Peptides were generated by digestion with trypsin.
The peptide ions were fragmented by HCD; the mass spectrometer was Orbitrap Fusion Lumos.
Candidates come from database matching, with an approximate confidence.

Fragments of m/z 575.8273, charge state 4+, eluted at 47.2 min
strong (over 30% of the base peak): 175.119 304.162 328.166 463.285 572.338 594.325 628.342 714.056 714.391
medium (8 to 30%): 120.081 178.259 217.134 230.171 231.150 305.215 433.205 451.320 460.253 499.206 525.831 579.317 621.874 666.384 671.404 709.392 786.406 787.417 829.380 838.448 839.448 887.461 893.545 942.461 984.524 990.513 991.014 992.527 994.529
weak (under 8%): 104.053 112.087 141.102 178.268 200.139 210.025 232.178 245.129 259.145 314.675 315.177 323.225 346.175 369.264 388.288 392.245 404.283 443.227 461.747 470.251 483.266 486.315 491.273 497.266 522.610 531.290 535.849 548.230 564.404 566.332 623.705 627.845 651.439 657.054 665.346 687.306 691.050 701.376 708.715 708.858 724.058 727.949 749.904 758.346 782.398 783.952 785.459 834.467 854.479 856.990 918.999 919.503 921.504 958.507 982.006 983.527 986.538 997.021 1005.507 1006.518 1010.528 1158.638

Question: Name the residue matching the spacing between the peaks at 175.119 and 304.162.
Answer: It works out to 129.043, which fits glutamate (E) (residue mass 129.043).

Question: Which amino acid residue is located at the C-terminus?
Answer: Residue: arginine (R).

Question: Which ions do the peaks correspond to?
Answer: y1 +R at 175.119, y2 +E at 304.162, y3 +E at 433.205, y4 +D at 548.230, y10(2+) at 579.317, y12(2+) +GD at 665.346, y13(2+) +S at 708.858, y14(2+) +F at 782.398, b1(2+) +(tmtpro)-K(tmtpro) at 369.264, b3(2+) +FS at 486.315, b5(2+) +GD at 572.338, b6(2+) +V at 621.874, b7(2+) +V at 671.404, b8(2+) +L at 727.949, b13(3+) at 666.384, b14(3+) +E at 709.392, y5-NH3 at 687.306, y6-NH3 at 758.346, y7-NH3 at 829.380, y8-NH3 at 942.461, Imm-R-NH3 at 112.087, Imm-F at 120.081, cleaved tag at 305.215

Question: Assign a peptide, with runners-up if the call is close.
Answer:
#1 (tmtpro)-K(tmtpro)FSGDVVLAARDEER (almost certain, 99%)

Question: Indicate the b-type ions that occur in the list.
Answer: b1, b3, b5, b6, b7, b8, b13 and b14.

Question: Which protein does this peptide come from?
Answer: Carbonyl reductase [NADPH] 1 (Cbr1, P48758), residues 28 to 42.

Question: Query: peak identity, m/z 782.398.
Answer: Ion y14(2+) is the peak at m/z 782.398: the last 14 residues (FSGDVVLAARDEER), charge 2+.

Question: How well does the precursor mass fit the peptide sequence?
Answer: We calculate m/z 575.8268, so the error is +0.8 ppm.